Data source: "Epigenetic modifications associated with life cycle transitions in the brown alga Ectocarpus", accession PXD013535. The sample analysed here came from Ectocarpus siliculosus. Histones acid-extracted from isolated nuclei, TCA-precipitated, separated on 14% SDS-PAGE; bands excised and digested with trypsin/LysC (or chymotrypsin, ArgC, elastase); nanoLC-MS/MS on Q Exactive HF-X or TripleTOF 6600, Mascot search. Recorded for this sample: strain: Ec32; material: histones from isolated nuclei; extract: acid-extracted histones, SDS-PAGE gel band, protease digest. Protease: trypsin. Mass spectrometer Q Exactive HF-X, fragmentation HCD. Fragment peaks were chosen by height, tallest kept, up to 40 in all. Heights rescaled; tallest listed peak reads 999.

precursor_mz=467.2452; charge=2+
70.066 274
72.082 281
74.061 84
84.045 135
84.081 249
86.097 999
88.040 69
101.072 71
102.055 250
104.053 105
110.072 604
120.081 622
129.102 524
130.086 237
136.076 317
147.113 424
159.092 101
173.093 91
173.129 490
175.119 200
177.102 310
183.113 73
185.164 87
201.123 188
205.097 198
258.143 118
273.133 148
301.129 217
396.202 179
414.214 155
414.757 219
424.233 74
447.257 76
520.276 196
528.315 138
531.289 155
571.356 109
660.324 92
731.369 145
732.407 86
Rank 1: HYLPFEK
How sure: fairly confident
Modifications: none; Molecular formula: C46H64N10O11; Theoretical neutral mass: 932.4756 Da; Intensity explained: 62%; Bonds covered: 3 of 6; Taxon: Ectocarpus siliculosus
Fragment ions: 86.097 [immonium L/I] | 120.081 [immonium F] | 110.072 [immonium H] | 129.102 [y1-H2O] | 147.113 [y1] | 136.076 [immonium Y] | 70.066 [immonium P] | 102.055 [immonium E] | 84.081 [immonium K-NH3] | 130.086 [y1-NH3] | 301.129 [b2] | 520.276 [y4] | 396.202 [b3-H2O] | 414.214 [b3] | 273.133 [a2] | 84.045 [immonium E-H2O] | 258.143 [y2-H2O]